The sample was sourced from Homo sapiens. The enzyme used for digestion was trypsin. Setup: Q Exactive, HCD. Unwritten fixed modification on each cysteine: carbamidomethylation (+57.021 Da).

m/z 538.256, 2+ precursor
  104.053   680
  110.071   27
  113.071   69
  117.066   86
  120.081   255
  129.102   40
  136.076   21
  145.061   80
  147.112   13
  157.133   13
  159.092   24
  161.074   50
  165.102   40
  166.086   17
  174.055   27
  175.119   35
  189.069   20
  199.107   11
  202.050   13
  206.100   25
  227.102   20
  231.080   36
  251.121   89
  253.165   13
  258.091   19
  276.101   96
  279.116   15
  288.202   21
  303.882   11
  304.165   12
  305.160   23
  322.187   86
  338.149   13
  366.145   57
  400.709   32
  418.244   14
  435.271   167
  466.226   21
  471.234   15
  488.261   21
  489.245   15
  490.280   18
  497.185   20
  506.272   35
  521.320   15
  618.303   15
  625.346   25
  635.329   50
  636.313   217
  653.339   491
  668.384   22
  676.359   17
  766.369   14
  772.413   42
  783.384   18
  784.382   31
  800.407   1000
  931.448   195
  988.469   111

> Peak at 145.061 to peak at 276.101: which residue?
The peaks are 131.040 apart, matching methionine (M) with residue mass 131.040.

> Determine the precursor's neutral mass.
1074.497 Da = 2 × (m/z − 1.00728).

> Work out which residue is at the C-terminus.
F, phenylalanine.

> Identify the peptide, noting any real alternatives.
SGMFW[+31.9898]LRF [0.90]

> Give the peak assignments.
ion	m/z
immonium M	104.053
a2	117.066
immonium F	120.081
b2	145.061
immonium W	159.092
int. GM-CO	161.074
y1	166.086
int. GM	189.069
int. MF-CO	251.121
b3-H2O	258.091
b3	276.101
int. MF	279.116
y2-NH3	305.160
y2	322.187
int. FW[+31.9898]-CO	338.149
int. FW[+31.9898]	366.145
y5 2+	400.709
y3-NH3	418.244
y3	435.271
y6 2+	466.226
int. W[+31.9898]LR	488.261
int. MFW[+31.9898]	497.185
y4-H2O	635.329
y4-NH3	636.313
y4	653.339
y5-NH3	783.384
y5	800.407
y6	931.448
y7	988.469